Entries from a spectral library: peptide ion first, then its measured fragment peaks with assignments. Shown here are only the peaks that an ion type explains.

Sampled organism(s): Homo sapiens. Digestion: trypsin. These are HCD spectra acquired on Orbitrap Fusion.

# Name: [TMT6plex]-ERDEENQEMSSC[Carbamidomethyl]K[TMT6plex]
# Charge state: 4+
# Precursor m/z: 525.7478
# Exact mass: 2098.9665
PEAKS
133.043 154 "imm C(cam)" / 147.076 60 "int(SS-CO)" / 157.061 40 "int(SS-H2O)" / 175.071 32 "int(SS)" / 191.085 27 "int(MS-CO)" / 201.068 25 "int(MS-H2O)" / 219.078 25 "int(MS)" / 230.170 396 "cleaved tag" /
248.070 34 "int(SC[Carbamidomethyl])" / 260.143 52 "y2-NH3^2+" / 268.656 186 "y2^2+" / 312.172 47 "y3^2+" / 315.673 125 "b3^2+" / 376.275 775 "y1" / 380.195 112 "b4^2+" / 435.713 22 "b5-H2O^2+" /
444.717 199 "b5^2+" / 493.222 65 "b6-NH3^2+" / 501.737 555 "b6^2+" / 519.280 37 "y2-NH3" / 536.305 576 "y2" / 556.762 27 "b7-H2O^2+" / 557.253 208 "b7-NH3^2+" / 565.766 952 "b7^2+" /
605.333 45 "y3-H2O" / 613.318 39 "b3-NH3" / 621.279 38 "b8-H2O^2+" / 621.775 124 "b8-NH3^2+" / 623.337 393 "y3" / 630.286 999 "b8^2+" / 687.297 28 "b9-NH3^2+" / 695.805 106 "b9^2+" /
710.369 394 "y4" / 730.319 87 "b10-H2O^2+" / 739.323 26 "b10^2+" / 742.357 60 "b4-NH3" / 841.406 48 "y5" / 888.425 25 "b5" / 985.444 37 "b6-NH3" / 1002.464 111 "b6" /
1130.530 52 "b7" / 1259.572 57 "b8"
//
Estimated confidence: 0.98

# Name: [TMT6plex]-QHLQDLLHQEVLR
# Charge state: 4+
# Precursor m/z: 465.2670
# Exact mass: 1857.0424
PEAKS
158.092 61 "y1-NH3" / 175.118 422 "y1" / 230.169 633 "cleaved tag" / 248.147 203 "b2^2+" / 271.173 98 "y2-NH3" / 288.202 179 "y2" / 313.683 59 "y5-H2O^2+" / 330.233 109 "a1" /
357.176 176 "int(LQD)" / 358.227 477 "b1" / 368.717 156 "b4^2+" / 387.269 244 "y3" / 391.220 126 "y6^2+" / 426.231 999 "b5^2+" / 467.290 160 "a2" / 482.774 155 "b6^2+" /
495.284 662 "b2" / 498.297 78 "y4-H2O" / 516.311 357 "y4" / 561.814 63 "y9^2+" / 608.367 146 "b3" / 626.357 93 "y5-H2O" / 627.349 196 "y5-NH3" / 644.370 487 "y5" /
781.425 223 "y6" / 851.452 162 "b5" / 894.509 81 "y7" / 964.548 67 "b6"
//
Estimated confidence: 0.99

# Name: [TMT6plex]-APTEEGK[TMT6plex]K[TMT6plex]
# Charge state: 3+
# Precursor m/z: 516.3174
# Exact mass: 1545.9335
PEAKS
230.170 999 "cleaved tag" / 273.212 353 "a1" / 301.206 519 "b1" / 328.150 20 "int(PTE)" / 376.275 125 "y1" / 395.781 164 "y3^2+" / 398.256 18 "b2" / 457.191 23 "int(PTEE)" /
460.302 93 "y4^2+" / 499.304 55 "b3" / 510.312 41 "precursor-H2O^3+" / 524.825 80 "y5^2+" / 566.341 28 "y6-H2O^2+" / 575.346 81 "y6^2+" / 586.330 24 "b7^2+" / 600.354 28 "a4" /
614.863 37 "y7-H2O^2+" / 623.872 879 "y7^2+" / 628.343 59 "b4" / 790.543 44 "y3" / 871.468 33 "int(PTEEGK[TMT6plex])" / 1149.682 19 "y6"
//
Estimated confidence: 0.99

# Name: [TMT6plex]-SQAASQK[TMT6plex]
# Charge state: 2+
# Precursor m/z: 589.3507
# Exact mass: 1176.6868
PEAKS
230.170 999 "cleaved tag" / 289.207 62 "a1" / 317.201 160 "b1" / 376.275 215 "y1" / 417.262 33 "a2" / 445.258 182 "b2" / 487.308 32 "y2-NH3" / 488.301 74 "a3" /
504.335 76 "y2" / 516.297 166 "b3" / 573.354 22 "y3-H2O" / 574.341 25 "y3-NH3" / 580.343 75 "precursor-H2O^2+" / 587.332 141 "b4" / 591.364 158 "y3" / 662.401 165 "y4" /
674.367 91 "b5" / 733.443 156 "y5" / 774.427 39 "a6" / 802.427 62 "b6" / 861.497 87 "y6"
//
Estimated confidence: 0.99

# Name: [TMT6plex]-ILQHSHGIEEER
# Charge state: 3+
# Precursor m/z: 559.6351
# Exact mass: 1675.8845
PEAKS
158.093 117 "y1-NH3" / 167.093 54 "int(HG-CO)" / 175.118 485 "y1" / 195.088 131 "int(HG)" / 197.104 142 "int(HS-CO)" / 225.098 270 "int(HS)" / 230.170 999 "cleaved tag" / 259.093 57 "int(EE)" /
282.122 75 "int(SHG)" / 287.136 52 "y2-NH3" / 304.162 439 "y2" / 315.259 181 "a1" / 343.253 394 "b1" / 361.234 130 "b4^2+" / 395.204 126 "int(SHGI)" / 395.743 50 "b5-H2O^2+" /
404.749 102 "b5^2+" / 433.205 141 "y3" / 435.210 193 "y7^2+" / 456.337 526 "b2" / 464.272 70 "b6-H2O^2+" / 501.788 144 "b7^2+" / 553.638 51 "precursor-H2O^3+" / 553.960 57 "precursor-NH3^3+" /
556.402 152 "a3" / 562.246 116 "y4" / 584.395 932 "b3" / 675.331 177 "y5" / 721.457 253 "b4" / 732.351 975 "y6" / 780.491 61 "a5" / 790.484 79 "b5-H2O" /
808.497 124 "b5" / 869.408 395 "y7" / 956.440 215 "y8" / 1093.522 110 "y9"
//
Estimated confidence: 0.99

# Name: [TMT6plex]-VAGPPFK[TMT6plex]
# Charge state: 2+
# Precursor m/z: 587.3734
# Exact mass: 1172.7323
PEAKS
120.081 18 "imm F" / 230.170 999 "cleaved tag" / 301.243 139 "a1" / 329.237 158 "b1" / 376.274 320 "y1" / 400.276 95 "b2" / 429.301 71 "a3" / 457.296 422 "b3" /
506.312 51 "y2-NH3" / 523.342 39 "y2" / 620.393 102 "y3" / 717.451 160 "y4" / 774.468 122 "y5" / 798.477 29 "b6" / 845.506 148 "y6"
//
Estimated confidence: 0.99